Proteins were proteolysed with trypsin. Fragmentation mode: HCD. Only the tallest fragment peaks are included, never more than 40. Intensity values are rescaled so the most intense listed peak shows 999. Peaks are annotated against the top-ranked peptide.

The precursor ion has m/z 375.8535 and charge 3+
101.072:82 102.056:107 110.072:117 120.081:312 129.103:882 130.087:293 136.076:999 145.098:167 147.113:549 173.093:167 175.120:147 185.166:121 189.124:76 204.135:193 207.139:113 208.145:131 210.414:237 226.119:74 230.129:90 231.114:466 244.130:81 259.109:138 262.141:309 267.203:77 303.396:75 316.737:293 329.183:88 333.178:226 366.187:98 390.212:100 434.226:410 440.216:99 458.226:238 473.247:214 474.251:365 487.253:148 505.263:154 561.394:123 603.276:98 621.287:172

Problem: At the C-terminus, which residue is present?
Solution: K, lysine.

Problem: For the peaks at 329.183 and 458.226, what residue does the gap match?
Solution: Difference 129.043, in line with glutamate (E) (residue mass 129.043).

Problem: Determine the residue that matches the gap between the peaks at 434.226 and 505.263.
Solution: The interval measures 71.037 and matches alanine (A), residue mass 71.037.

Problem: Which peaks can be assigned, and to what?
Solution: {"102.056": "E immonium", "129.103": "y1-18", "130.087": "y1-17", "136.076": "Y immonium", "145.098": "internal-AT-28", "147.113": "y1", "173.093": "internal-AT", "244.130": "y2-18", "262.141": "y2", "329.183": "b3", "333.178": "y3", "434.226": "y4", "440.216": "b4-18", "458.226": "b4", "487.253": "y5-18", "505.263": "y5", "603.276": "b5-18", "621.287": "b5"}

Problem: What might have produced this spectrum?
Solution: KAEEYATADK - 0.99

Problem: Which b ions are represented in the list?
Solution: b3, b4 and b5.

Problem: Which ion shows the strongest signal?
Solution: m/z 136.076 is labelled Y immonium, which refers to the immonium ion of tyrosine.

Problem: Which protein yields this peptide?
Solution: Heat shock 70 kDa protein cognate 5 (Hsc70-5, P29845), residues 564 to 573.